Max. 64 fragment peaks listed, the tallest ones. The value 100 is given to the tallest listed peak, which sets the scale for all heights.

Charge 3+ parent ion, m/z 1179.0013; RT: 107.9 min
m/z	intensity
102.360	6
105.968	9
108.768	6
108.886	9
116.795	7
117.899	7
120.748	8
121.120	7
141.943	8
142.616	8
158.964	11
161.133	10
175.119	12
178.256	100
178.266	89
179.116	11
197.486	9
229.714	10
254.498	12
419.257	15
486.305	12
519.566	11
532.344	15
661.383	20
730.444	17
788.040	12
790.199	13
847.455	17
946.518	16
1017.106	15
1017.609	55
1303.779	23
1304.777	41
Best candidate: (+304.21)-NLEEGVTVSPGDPEAK(+304.21)PLIFTFVPTLR
Confidence: 90%
Modifications: a TMTpro tag on the N-terminus and a TMTpro tag on K16 | Calculated monoisotopic mass: 3533.9631 Da | Precursor error: +5.4 ppm | Explained intensity: 26% | Bond coverage: 9 of 26 | Protein: Isoform 4 of Muscular LMNA-interacting protein (Mlip, Q5FW52-4) | Residues: 17-43 | Species: Mus musculus | Measured neutral mass: 3533.982 Da
Annotated peaks:
175.12  y1
486.31  y4
1303.78  y11
1017.11  y15^2+
419.26  b1
532.34  b2
661.38  b3
847.46  b5
946.52  b6
730.44  internal-PEAK(+304.21)

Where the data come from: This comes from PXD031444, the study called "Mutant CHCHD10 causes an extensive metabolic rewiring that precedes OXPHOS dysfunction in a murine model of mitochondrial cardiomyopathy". organism=Mus musculus. The sample: material: heart. Digested with trypsin. Instrument used: Orbitrap Fusion Lumos. Fragmentation used: HCD.